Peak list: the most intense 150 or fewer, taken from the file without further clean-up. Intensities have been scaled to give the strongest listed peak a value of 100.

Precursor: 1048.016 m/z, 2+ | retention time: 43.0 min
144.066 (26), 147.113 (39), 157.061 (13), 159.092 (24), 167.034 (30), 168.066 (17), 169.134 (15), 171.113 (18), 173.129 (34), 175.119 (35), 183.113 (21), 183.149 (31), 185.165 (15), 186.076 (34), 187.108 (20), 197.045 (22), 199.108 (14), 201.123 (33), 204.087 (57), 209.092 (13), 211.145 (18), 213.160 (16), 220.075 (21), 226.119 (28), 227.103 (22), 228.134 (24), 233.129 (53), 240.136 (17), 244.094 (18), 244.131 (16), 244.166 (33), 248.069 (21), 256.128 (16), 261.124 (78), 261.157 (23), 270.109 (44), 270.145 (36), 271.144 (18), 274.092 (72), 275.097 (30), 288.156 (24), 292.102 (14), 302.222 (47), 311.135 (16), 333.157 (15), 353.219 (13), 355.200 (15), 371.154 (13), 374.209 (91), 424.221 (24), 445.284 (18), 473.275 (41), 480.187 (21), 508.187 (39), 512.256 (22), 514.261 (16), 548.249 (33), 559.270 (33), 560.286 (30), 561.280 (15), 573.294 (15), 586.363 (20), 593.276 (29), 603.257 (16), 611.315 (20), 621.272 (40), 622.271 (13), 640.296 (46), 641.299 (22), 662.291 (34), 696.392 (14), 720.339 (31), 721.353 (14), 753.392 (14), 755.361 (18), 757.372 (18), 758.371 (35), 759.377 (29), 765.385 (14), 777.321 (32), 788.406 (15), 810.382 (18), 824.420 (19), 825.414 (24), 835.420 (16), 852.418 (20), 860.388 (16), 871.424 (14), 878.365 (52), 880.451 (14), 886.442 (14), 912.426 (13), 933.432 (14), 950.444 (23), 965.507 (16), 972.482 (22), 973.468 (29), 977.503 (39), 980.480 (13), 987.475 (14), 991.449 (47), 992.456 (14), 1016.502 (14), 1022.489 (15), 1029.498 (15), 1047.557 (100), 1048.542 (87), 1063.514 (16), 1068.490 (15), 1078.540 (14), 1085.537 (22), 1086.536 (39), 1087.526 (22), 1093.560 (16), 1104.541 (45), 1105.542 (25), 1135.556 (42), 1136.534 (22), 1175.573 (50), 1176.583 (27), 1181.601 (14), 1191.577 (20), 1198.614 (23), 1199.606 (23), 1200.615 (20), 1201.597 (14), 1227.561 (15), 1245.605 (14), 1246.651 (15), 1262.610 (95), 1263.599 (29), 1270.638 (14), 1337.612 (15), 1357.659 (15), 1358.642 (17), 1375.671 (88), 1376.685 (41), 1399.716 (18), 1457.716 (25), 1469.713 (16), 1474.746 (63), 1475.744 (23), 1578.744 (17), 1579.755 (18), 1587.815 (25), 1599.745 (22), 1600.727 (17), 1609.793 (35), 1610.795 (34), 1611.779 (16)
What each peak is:
mz,ion
548.249,y5
662.291,y6 +N
777.321,y7 +D
878.365,y8 +T
991.449,y9 +L
1104.541,y10 +L
1175.573,y11 +A
1262.610,y12 +S
1375.671,y13 +L
1474.746,y14 +V
1587.815,y15 +L
248.069,b2 +C[+57.0215]S
508.187,b4 +PY
621.272,b5 +L
720.339,b6 +V
871.424,b16 2+
1086.536,y10-H2O
1087.526,y10-NH3
1357.659,y13-H2O
1358.642,y13-NH3
1457.716,y14-NH3
603.257,b5-H2O
973.468,b9-H2O
220.075,a2
593.276,a5
374.209,int PYL
473.275,int PYLV
586.363,int PYLVL
622.271,b5 iso1
992.456,y9 iso1
1105.542,y10 iso1
1176.583,y11 iso1
1376.685,y13 iso1
1475.744,y14 iso1
Likeliest peptide: C[+57.0215]SPYLVLSALLTDNHGATY, almost certain, 99%
Chemical formula: C93H143N23O30S
Calculated mass: 2094.0092 Da
Matched intensity: 31%
Termini: one end was not made by the enzyme

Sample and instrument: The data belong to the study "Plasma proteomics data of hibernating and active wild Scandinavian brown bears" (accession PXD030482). Material from Ursus arctos arctos was analysed. Experimental condition: material: blood plasma (EDTA); extract: 50K MWCO filter permeate. The protein sample was treated with trypsin for digestion. Acquisition: HCD on Q Exactive HF.